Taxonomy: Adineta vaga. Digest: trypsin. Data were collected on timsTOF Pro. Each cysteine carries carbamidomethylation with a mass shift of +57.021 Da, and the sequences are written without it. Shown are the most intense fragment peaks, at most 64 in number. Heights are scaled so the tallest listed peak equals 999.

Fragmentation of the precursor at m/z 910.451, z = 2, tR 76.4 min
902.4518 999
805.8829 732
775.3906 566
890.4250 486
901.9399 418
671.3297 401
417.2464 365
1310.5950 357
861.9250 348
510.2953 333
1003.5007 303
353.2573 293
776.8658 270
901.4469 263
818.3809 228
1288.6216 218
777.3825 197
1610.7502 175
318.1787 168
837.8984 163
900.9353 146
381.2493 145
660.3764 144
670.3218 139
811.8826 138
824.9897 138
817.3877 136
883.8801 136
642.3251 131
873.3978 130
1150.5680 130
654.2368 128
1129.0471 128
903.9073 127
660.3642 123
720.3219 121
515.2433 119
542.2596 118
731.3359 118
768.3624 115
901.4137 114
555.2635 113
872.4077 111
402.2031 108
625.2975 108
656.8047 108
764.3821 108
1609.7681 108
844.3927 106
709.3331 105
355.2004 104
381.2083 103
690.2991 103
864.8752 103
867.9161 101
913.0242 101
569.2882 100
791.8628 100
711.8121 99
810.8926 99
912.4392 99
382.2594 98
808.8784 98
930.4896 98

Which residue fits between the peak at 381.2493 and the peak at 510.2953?
The difference is 129.0460, which corresponds to glutamate (E), residue mass 129.0426.

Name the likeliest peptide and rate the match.
1. PIGLECFIDDKDVNGK (99%)

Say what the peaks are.
y3 at 318.18, y4 at 417.25, y6 at 660.36, y7 at 775.39, y8 at 890.43, y9 at 1003.50, y10 at 1150.57, y11 at 1310.60, y12++ at 720.32, y13++ at 776.87, y14 at 1609.77, y15++ at 861.93, b4 at 381.25, b5 at 510.30, b6 at 670.32, b7 at 817.39, b8 at 930.49, b11 at 1288.62, b14++ at 808.88, y5-NH3 at 515.24, y8-H2O at 872.41, y8-NH3 at 873.40, y12-NH3++ at 711.81, y13-NH3++ at 768.36, a6 at 642.33, prec-H2O++ at 901.45, prec-NH3++ at 901.94

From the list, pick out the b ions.
b4, b5, b6, b7, b8, b11 and b14.

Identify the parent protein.
Uncharacterized protein (EDS130_LOCUS3337, A0A813QQ19, Adineta ricciae), residues 285 to 300.